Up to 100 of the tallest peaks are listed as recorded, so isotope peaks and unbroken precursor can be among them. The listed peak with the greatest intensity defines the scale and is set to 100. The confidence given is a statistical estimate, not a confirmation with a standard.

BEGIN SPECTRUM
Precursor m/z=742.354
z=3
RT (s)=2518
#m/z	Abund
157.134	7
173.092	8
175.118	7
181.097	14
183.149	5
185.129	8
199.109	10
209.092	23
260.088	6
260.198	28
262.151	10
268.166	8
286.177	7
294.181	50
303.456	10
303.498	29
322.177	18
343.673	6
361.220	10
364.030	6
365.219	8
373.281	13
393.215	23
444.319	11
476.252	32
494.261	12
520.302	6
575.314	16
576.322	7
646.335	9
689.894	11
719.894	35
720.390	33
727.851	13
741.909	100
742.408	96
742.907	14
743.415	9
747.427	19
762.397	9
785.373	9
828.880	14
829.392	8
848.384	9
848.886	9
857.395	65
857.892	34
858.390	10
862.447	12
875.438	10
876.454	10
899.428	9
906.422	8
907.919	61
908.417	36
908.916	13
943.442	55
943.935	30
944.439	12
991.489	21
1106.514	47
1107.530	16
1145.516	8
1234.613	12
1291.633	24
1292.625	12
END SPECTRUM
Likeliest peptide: EPIATGSDYGKDEDSSEALLK, 99%
PTMs: none
Calculated mass: 2224.0383 Da
Matched intensity: 55%
Cleavages seen: 15 of 20
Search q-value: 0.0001
Organism: Drosophila melanogaster
Measured neutral mass: 2224.040 Da
Annotation: int(IA-CO) 157.134; int(AT) 173.092; int(IA) 185.129; a(2) 199.109; b(2)-H2O 209.092; int(GSD) 260.088; y(2) 260.198; int(IAT-H2O) 268.166; int(IAT) 286.177; b(3)-H2O 322.177; y(3) 373.281; b(4)-H2O 393.215; y(4) 444.319; b(5)-H2O 494.261; y(12)(2+) 646.335; y(13)(2+) 727.851; y(7) 747.427; y(14)(2+) 785.373; y(15)(2+) 828.880; y(16)-H2O(2+) 848.384; y(16)-H2O(2+) isotope 848.886; y(16)(2+) 857.395; y(16)(2+) isotope 857.892; y(16)(2+) 2nd isotope 858.390; y(8) 862.447; y(17)(2+) 907.919; y(17)(2+) isotope 908.417; y(17)(2+) 2nd isotope 908.916; y(18)(2+) 943.442; y(18)(2+) isotope 943.935; y(18)(2+) 2nd isotope 944.439; y(9) 991.489; y(10) 1106.514; y(11) 1234.613; y(12) 1291.633; y(12) isotope 1292.625

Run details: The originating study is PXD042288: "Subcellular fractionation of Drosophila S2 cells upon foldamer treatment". Sampled organism(s): Drosophila melanogaster. Proteolysis: trypsin. Acquired on Q Exactive HF with HCD.